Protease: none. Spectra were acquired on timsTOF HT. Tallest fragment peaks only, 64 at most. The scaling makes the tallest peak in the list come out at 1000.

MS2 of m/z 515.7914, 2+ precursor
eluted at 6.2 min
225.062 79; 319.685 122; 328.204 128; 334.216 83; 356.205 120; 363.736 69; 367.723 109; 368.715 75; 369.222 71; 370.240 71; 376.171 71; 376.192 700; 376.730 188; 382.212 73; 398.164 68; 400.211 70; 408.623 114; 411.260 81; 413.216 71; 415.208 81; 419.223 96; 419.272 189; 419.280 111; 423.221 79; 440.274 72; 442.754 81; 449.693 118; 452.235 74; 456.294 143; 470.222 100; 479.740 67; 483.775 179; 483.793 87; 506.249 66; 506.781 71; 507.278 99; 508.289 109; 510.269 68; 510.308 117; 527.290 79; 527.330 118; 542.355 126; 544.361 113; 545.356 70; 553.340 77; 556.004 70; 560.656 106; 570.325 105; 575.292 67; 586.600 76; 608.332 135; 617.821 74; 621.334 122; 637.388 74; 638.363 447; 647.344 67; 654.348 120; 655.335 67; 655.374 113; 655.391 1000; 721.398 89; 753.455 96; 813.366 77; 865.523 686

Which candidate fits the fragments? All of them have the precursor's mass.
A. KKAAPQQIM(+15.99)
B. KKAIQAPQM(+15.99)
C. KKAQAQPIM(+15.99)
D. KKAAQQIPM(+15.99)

Option: C; peptide: KKAQAQPIM(+15.99). Ion matches (b and y): 2 for A, 1 for B, 8 for C and 5 for D.

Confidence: very high
Explained peaks:
376.192	y3
575.292	y5
456.294	b4
527.330	b5
655.391	b6
328.204	b6^2
376.730	b7^2
865.523	b8
510.308	b5-17
637.388	b6-18
638.363	b6-17
319.685	b6-17^2
367.723	b7-18^2
483.793	prec-64^2
506.781	prec-18^2
507.278	prec-17^2